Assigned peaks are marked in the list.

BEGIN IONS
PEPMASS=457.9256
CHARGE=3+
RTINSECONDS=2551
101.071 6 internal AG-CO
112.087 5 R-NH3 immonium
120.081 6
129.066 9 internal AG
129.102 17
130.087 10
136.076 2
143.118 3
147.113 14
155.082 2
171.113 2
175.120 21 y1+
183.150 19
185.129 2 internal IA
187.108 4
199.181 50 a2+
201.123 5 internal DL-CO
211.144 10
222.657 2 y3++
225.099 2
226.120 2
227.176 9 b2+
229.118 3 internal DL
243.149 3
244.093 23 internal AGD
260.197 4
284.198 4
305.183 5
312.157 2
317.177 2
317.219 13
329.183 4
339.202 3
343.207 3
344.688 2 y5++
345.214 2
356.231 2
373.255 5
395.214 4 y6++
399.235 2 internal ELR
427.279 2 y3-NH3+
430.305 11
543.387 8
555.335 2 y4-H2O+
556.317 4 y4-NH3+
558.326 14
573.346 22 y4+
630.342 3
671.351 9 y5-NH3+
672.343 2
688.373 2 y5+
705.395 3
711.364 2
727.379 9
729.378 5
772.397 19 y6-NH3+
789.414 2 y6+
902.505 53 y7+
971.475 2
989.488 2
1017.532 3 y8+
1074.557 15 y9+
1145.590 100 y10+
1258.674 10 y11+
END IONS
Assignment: LIAGDLTDELRR - 99%
Mods: none
Elemental formula: C58H102N18O20
Calculated mass: 1370.7518 Da
Share of listed intensity explained: 65%
Bonds covered: 10 of 11
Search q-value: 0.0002
Protein match: DUF2225 domain-containing protein (TPE_1077, S5ZZB8)
Location: 45-56
Observed mass: 1370.755 Da
Stretches of unproven order: L10-R11
Probably mixed in: KNIQAGDVLIGLK [z=3] - y1+ 147.113, y2+ 260.197, y3+ 317.219, b3+ 356.231, y4+ 430.305, y5+ 543.387

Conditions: Proteolytic enzyme: trypsin. For these measurements the instrument was Q Exactive.